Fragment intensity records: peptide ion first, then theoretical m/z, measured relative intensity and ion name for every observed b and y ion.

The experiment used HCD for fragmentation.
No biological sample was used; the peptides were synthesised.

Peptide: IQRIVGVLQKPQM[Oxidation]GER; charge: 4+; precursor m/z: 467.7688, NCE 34
733.3298 (100) y6
667.4250 (51) b6
766.4934 (42) b7
398.2510 (30) b3
585.6613 (27) y15^3
367.1685 (26) y6^2
242.1499 (25) b2
431.2160 (25) y7^2
551.7873 (23) y9^2
511.3351 (22) b4
175.1190 (19) y1
629.8323 (17) y11^2
861.4247 (15) y7
495.2453 (8) y8^2
610.4035 (8) b5
199.6292 (7) b3^2
256.1712 (7) b4^2
361.1830 (7) y3
508.2184 (6) y4
542.9751 (5) y14^3
601.3215 (4) y10^2
636.2770 (4) y5
989.4833 (4) y8
305.7054 (2) b5^2
334.2161 (2) b6^2
368.1940 (2) y9^3
383.7503 (2) b7^2
679.3665 (2) y12^2
879.5775 (2) b8
1102.5674 (1) y9

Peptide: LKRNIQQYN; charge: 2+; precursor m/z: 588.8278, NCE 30
296.1241 (100) y2
753.4730 (100) b6
881.5316 (100) b7
522.8011 (93) b8^2
441.2694 (81) b7^2
133.0608 (67) y1
935.4694 (39) y7
625.4144 (37) b5
532.2858 (23) y8^2
424.1827 (21) y3
377.2401 (20) b6^2
398.2874 (14) b3
1044.5948 (12) b8
242.1863 (10) b2
512.3303 (9) b4

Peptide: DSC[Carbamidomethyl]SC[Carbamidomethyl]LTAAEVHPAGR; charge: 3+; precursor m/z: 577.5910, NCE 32
400.2303 (100) y4
504.7647 (57) y10^2
537.2892 (53) y5
561.3067 (37) y11^2
836.4373 (34) y8
1008.5221 (34) y10
684.8381 (30) y13^2
765.4002 (30) y7
454.2408 (29) y9^2
907.4744 (29) y9
641.3221 (28) y12^2
636.3576 (27) y6
418.7223 (22) y8^2
203.0663 (16) b2
363.0969 (14) b3
269.1483 (11) y5^2
175.1190 (10) y1
383.2037 (9) y7^2
318.6824 (8) y6^2
1121.6062 (8) y11
764.8534 (7) y14^2
232.1404 (4) y2
450.1289 (4) b4
303.1775 (3) y3
610.1595 (2) b5
1281.6368 (2) y12

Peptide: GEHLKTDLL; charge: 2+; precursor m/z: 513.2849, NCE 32
420.2529 (100) y7^2
324.1302 (81) b3
391.1956 (71) b7^2
781.3839 (67) b7
447.7376 (56) b8^2
132.1019 (50) y1
437.2143 (43) b4
702.4396 (36) y6
894.4680 (34) b8
589.3555 (32) y5
245.1860 (25) y2
839.4985 (16) y7
565.3093 (15) b5
666.3569 (13) b6
187.0713 (11) b2
484.7742 (5) y8^2
333.6821 (3) b6^2
283.1583 (1) b5^2

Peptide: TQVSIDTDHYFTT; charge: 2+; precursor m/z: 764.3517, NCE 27
230.1135 (100) b2
1199.5215 (27) y10
1298.5900 (25) y11
329.1819 (21) b3
999.4054 (12) y8
221.1132 (9) y2
1112.4895 (7) y9
416.2140 (5) b4
668.3038 (5) y5
1307.5902 (5) b11
884.3785 (4) y7
704.8226 (3) b12^2
1160.5219 (3) b10
120.0655 (2) y1
580.7646 (2) b10^2
654.2988 (2) b11^2
997.4585 (2) b9
783.3308 (1) y6